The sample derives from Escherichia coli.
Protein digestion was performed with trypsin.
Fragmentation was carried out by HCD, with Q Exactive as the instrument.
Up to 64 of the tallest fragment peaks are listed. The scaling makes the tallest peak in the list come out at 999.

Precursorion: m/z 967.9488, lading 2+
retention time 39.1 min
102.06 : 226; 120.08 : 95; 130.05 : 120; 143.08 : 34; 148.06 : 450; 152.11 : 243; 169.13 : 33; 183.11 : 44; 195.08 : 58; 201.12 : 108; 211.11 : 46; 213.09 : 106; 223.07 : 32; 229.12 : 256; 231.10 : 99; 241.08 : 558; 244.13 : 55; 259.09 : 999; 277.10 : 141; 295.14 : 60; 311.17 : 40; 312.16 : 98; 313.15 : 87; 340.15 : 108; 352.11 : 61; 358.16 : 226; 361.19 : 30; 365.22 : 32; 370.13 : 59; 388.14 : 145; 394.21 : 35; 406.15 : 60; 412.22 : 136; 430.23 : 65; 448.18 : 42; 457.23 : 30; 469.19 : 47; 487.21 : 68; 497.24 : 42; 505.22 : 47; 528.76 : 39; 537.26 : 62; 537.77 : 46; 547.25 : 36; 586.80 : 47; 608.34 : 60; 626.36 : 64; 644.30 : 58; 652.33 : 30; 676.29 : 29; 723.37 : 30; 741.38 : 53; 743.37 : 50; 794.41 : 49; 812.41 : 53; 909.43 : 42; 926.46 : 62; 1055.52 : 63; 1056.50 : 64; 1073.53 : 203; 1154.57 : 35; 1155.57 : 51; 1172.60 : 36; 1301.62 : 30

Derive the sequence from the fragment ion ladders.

The 2+ precursor ion, m/z 967.9488, has neutral mass 1933.883 Da.

Starting from water plus a proton (19.018), the y series reads from the C-terminus:
y1 148.06: +129.04 = E
y2 277.10: +129.04 = E
y3 406.15: +129.05 = E
y4 505.22: +99.07 = V
From the last y ion to the intact peptide (MH+): 1429.67 = residues left unassigned

Reading from the N-terminal end, the b series starts at a proton (1.007):
b2 143.08: +142.07 = a mass that would fit A + A
b3 244.13: +101.05 = T
b5 430.23: +186.10 = tentatively S + V, order unknown
b? 626.36: +196.13 = tentatively P + V, order unknown
b? 741.38: +115.02 = D
b? 812.41: +71.03 = A
b? 926.46: +114.05 = N
b? 1073.53: +147.07 = F
b? 1172.60: +99.07 = V

Between the cleavages of b 1172.60 and y 505.22, by the precursor mass: 258.08 = a mass that would fit E + E

Reading, N- to C-terminus: [142.07 Da]T[186.10 Da][196.13 Da]DANFV[258.08 Da]VEEE (unresolved stretches are given as masses).

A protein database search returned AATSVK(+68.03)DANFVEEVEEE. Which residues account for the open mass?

Gap 142.07 -> AA (142.074)
Gap 186.10 -> SV (186.100)
Gap 196.13 -> K(+68.03) (196.121)
Gap 258.08 -> EE (258.085)
The whole peptide comes to 1933.879 Da, against 1933.883 measured.

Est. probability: 99%
Peaks accounted for: immonium E (102.06); immonium F (120.08); y1-H2O (130.05); b2 (143.08); y1 (148.06); internal-VE-CO (201.12); internal-VE-H2O (211.11); internal-VE (229.12); b3 (244.13); y2-H2O (259.09); y2 (277.10); internal-K(+68.03)D (312.16); b4-H2O (313.15); internal-VEE-H2O (340.15); internal-VEE (358.16); internal-NFV (361.19); y3-H2O (388.14); y3 (406.15); b5-H2O (412.22); b5 (430.23); internal-DANF (448.18); internal-VEEV (457.23); y4-H2O (487.21); internal-K(+68.03)DAN (497.24); y4 (505.22); b10(2+) (537.26); b11(2+) (586.80); b6-H2O (608.34); b6 (626.36); b7-H2O (723.37); b7 (741.38); b8-H2O (794.41); b8 (812.41); b9-NH3 (909.43); b9 (926.46); b10-H2O (1055.52); b10-NH3 (1056.50); b10 (1073.53); b11-H2O (1154.57); b11-NH3 (1155.57); b11 (1172.60); b12 (1301.62)